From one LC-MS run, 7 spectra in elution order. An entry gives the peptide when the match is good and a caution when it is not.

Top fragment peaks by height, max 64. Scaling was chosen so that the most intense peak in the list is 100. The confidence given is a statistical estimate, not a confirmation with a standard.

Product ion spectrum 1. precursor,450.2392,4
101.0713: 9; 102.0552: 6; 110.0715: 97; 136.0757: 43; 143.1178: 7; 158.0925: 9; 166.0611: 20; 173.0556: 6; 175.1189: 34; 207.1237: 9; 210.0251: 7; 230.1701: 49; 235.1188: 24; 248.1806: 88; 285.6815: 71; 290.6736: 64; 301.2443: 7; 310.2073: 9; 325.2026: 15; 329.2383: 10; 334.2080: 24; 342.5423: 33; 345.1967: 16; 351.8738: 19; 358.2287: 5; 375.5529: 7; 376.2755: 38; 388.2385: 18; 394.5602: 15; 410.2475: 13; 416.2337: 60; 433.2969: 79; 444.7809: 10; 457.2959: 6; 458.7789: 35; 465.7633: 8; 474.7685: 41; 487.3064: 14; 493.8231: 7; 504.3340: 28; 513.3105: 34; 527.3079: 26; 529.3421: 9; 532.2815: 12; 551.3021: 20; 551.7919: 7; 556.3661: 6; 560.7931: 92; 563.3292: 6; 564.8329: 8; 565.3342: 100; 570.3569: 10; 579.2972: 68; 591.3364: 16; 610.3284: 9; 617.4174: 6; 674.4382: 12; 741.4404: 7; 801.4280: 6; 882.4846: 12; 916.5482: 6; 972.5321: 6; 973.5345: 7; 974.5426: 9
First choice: (tmt)-DAYVGDEAQ(deam)SK(tmt)R
Reliability: very strong
Calculated mass: 1796.9310 Da; Matched intensity: 33%; Bond coverage: 9 of 11; From protein: Skeletal muscle actin 1 (ActSK1, A0A0B5J9E4)
Explained peaks: 102.0552 Imm-E, 136.0757 Imm-Y, 158.0925 y1-NH3, 175.1189 y1, 230.1701 whole tag, 310.2073 y3++, 345.1967 b1, 388.2385 a2, 410.2475 y5++, 416.2337 b2, 465.7633 y6-H2O++, 474.7685 y6++, 532.2815 y7++, 551.3021 a3, 551.7919 y8-H2O++, 560.7931 y8++, 579.2972 b3, 610.3284 y9++

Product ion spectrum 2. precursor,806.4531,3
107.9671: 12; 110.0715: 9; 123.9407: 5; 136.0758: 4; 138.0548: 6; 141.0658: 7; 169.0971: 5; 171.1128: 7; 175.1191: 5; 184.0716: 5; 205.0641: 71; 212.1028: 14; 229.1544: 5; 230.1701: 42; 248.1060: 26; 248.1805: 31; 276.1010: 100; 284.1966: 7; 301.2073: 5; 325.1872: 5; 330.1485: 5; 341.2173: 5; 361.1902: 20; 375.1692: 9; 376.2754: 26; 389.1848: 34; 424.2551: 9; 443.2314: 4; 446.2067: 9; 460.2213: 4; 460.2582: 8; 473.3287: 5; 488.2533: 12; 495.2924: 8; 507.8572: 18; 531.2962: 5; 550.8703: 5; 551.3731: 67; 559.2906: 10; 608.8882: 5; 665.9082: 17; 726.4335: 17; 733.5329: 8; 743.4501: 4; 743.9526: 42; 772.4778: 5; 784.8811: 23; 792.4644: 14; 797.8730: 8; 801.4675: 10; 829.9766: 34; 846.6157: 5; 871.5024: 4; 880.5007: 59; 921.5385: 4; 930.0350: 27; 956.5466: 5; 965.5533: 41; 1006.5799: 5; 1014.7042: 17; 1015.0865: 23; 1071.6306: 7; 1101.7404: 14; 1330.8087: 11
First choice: M(ox)GAIVAVTGDGVNDSPALK(tmt)K(tmt)
Reliability: very strong
Calculated mass: 2416.3401 Da; Matched intensity: 82%; Bond coverage: 16 of 19; From protein: Sodium/potassium-transporting ATPase subunit alpha (R4VGQ9)
Explained peaks: 141.0658 b2-CH4SO, 169.0971 internal-PA, 171.1128 internal-VA, 205.0641 b2, 212.1028 b3-CH4SO, 230.1701 whole tag, 248.1060 a3, 276.1010 b3, 284.1966 internal-AIV, 325.1872 b4-CH4SO, 341.2173 internal-GAIV, 361.1902 a4, 376.2754 y1, 389.1848 b4, 424.2551 b5-CH4SO, 460.2582 a5, 488.2533 b5, 495.2924 b6-CH4SO, 507.8572 y5++, 531.2962 a6, 551.3731 y6++, 559.2906 b6, 608.8882 y7++, 665.9082 y8++, 733.5329 y2, 743.9526 y10++, 792.4644 y11-H2O++, 801.4675 y11++, 829.9766 y12++, 846.6157 y3, 871.5024 y13-H2O++, 880.5007 y13++, 930.0350 y14++, 956.5466 y15-H2O++, 965.5533 y15++, 1006.5799 y16-NH3++, 1014.7042 y5, 1015.0865 y16++, 1071.6306 y17++, 1101.7404 y6, 1330.8087 y8

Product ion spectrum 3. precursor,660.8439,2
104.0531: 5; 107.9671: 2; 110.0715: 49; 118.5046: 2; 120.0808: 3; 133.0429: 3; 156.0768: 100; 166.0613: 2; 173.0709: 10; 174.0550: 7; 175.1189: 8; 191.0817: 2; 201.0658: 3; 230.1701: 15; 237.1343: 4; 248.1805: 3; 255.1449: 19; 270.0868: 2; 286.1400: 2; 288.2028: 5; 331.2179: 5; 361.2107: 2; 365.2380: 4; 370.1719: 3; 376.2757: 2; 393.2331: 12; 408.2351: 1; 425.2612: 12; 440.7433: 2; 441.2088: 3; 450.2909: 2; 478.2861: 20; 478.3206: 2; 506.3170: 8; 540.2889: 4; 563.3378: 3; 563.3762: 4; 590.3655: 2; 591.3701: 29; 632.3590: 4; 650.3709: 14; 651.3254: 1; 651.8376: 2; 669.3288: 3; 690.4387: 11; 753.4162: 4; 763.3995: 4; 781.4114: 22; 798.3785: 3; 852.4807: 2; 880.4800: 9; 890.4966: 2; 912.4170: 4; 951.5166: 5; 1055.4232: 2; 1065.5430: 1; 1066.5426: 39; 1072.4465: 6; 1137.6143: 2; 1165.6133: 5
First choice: (tmt)-YIGSMVADVH
Reliability: very strong
Calculated mass: 1319.6747 Da; Matched intensity: 67%; Bond coverage: 9 of 9; From protein: Fructose-1,6-bisphosphatase isozyme 2 (A0A140CZC6); Termini: one end was not made by the enzyme
Explained peaks: 104.0531 Imm-M, 110.0715 Imm-H, 156.0768 y1, 230.1701 whole tag, 237.1343 y2-H2O, 255.1449 y2, 286.1400 internal-VAD, 365.2380 a1, 370.1719 y3, 393.2331 b1, 441.2088 y4, 478.3206 a2, 506.3170 b2, 563.3378 b3, 632.3590 b4-H2O, 650.3709 b4, 651.8376 parent-H2O++, 753.4162 a5, 763.3995 b5-H2O, 781.4114 b5, 852.4807 a6, 880.4800 b6, 951.5166 b7, 1066.5426 b8, 1137.6143 a9, 1165.6133 b9

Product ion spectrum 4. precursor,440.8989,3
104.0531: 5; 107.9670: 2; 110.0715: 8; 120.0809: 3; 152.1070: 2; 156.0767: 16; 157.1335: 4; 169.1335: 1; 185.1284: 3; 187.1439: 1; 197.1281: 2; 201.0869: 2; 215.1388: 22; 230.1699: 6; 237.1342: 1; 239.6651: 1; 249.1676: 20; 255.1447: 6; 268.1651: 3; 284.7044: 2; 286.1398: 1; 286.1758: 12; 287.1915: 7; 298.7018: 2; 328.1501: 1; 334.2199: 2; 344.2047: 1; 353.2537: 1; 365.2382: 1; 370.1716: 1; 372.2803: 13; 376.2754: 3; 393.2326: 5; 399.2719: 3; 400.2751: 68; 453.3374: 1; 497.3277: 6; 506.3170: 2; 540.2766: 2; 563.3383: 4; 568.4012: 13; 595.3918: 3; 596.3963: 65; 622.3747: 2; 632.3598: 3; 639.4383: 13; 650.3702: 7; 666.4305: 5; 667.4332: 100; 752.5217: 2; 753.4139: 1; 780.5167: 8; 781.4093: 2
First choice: (tmt)-YIGSMVADVH
Reliability: strong
Calculated mass: 1319.6747 Da; Matched intensity: 15%; Bond coverage: 8 of 9; From protein: Fructose-1,6-bisphosphatase isozyme 2 (A0A140CZC6); Termini: one end was not made by the enzyme
Explained peaks: 104.0531 Imm-M, 110.0715 Imm-H, 156.0767 y1, 230.1699 whole tag, 237.1342 y2-H2O, 255.1447 y2, 365.2382 a1, 370.1716 y3, 393.2326 b1, 506.3170 b2, 540.2766 y5, 563.3383 b3, 622.3747 a4, 632.3598 b4-H2O, 650.3702 b4, 753.4139 a5, 781.4093 b5

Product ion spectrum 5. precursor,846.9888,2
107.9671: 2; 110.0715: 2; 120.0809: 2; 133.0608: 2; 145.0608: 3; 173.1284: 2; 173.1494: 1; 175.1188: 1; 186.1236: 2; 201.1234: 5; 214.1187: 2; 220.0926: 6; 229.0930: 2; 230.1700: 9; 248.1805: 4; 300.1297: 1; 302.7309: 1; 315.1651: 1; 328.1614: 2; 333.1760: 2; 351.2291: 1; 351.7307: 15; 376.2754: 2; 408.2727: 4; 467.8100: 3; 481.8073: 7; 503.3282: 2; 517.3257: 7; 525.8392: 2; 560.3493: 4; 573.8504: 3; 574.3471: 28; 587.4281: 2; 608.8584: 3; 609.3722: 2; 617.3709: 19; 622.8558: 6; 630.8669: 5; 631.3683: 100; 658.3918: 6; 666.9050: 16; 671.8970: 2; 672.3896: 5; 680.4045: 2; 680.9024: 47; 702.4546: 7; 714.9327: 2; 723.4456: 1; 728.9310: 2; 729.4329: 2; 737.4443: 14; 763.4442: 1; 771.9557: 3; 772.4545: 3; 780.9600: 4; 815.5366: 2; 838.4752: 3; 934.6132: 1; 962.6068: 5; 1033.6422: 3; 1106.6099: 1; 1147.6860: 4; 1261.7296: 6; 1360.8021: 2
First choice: (tmt)-K(tmt)DLFANNVLSGG
Reliability: very strong
Calculated mass: 1691.9612 Da; Matched intensity: 71%; Bond coverage: 10 of 11; From protein: Skeletal muscle actin 1 (ActSK1, A0A0B5J9E4); Termini: one end was not made by the enzyme
Explained peaks: 120.0809 Imm-F, 133.0608 y2, 145.0608 internal-SG, 173.1284 internal-LS-CO, 186.1236 internal-NV-CO, 201.1234 internal-LS, 214.1187 internal-NV, 220.0926 y3, 229.0930 internal-NN, 230.1700 whole tag, 300.1297 internal-ANN, 315.1651 y4-H2O, 328.1614 internal-NNV, 333.1760 y4, 574.3471 b6++, 587.4281 b1, 622.8558 b7-NH3++, 631.3683 b7++, 671.8970 b8-H2O++, 672.3896 b8-NH3++, 680.9024 b8++, 702.4546 b2, 728.9310 b9-NH3++, 729.4329 b9-NH3++ isotope, 737.4443 b9++, 771.9557 b10-H2O++, 772.4545 b10-NH3++, 780.9600 b10++, 815.5366 b3, 838.4752 parent-NH3++, 934.6132 a4, 962.6068 b4, 1033.6422 b5, 1147.6860 b6, 1261.7296 b7, 1360.8021 b8

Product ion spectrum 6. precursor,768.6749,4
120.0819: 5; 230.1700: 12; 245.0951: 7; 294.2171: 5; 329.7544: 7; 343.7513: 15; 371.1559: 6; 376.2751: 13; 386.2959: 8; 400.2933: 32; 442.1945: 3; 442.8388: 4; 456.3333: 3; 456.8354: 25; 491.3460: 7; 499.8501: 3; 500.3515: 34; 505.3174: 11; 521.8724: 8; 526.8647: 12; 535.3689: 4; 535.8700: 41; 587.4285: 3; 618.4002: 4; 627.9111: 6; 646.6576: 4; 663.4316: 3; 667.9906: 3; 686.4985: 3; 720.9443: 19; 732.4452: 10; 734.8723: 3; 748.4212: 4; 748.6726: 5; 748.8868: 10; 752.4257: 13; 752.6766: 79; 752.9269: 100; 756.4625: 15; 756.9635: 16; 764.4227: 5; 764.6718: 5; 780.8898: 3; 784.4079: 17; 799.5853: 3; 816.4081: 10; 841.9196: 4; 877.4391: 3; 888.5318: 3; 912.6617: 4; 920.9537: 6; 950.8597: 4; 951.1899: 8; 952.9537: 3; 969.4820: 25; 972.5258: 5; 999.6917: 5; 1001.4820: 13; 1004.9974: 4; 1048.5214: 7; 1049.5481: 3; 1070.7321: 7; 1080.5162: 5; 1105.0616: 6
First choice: none found

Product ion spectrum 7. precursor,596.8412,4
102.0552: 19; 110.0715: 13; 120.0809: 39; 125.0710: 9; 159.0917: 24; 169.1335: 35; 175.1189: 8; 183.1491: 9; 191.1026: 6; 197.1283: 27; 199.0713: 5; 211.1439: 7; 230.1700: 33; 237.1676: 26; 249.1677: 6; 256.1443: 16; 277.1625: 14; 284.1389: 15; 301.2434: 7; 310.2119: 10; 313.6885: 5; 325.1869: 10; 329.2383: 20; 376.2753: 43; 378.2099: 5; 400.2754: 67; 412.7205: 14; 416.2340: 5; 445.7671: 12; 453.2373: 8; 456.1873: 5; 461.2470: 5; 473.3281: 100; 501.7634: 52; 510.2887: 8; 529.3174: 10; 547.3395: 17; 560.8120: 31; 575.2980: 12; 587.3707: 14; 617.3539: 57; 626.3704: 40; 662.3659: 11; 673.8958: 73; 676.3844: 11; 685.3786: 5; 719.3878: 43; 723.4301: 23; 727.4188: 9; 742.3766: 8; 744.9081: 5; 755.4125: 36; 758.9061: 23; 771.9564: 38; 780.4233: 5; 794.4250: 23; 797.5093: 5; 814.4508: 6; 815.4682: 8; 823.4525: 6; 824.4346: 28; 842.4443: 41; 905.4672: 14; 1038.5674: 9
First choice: (tmt)-VAPEESPVLLTEAPLNPK(tmt) and a sodium ion in place of a proton (+21.982 Da), position not fixed by the fragments
Reliability: strong
From protein: Skeletal muscle actin 1 (ActSK1, A0A0B5J9E4)
Explained peaks: 102.0552 Imm-E, 169.1335 internal-PV-CO, 183.1491 internal-PL-CO, 197.1283 internal-PV, 211.1439 internal-PL, 230.1700 whole tag, 237.1676 y2++, 301.2434 a1, 310.2119 internal-PVL, 325.1869 internal-PLN, 329.2383 b1, 376.2753 y1, 400.2754 b2, 473.3281 y2, 510.2887 y7++, 560.8120 y8++, 587.3707 y3, 617.3539 y9++, 626.3704 b4, 673.8958 y10++, 723.4301 y11++, 727.4188 a5, 755.4125 b5, 771.9564 y12++, 797.5093 y5, 814.4508 a6, 815.4682 y13++, 824.4346 b6-H2O, 842.4443 b6, 1038.5674 b8

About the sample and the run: The biological material was derived from Eriocheir sinensis. Proteome profiling of the androgenic gland of the Chinese mitten crab, part of a genome project that combined multiple omics to study sexual development. Androgenic gland samples from three crabs were analysed with no experimental groups. Sample details: material: androgenic gland. The enzyme used for digestion was trypsin. MS/MS on Q Exactive HF, fragmentation by HCD.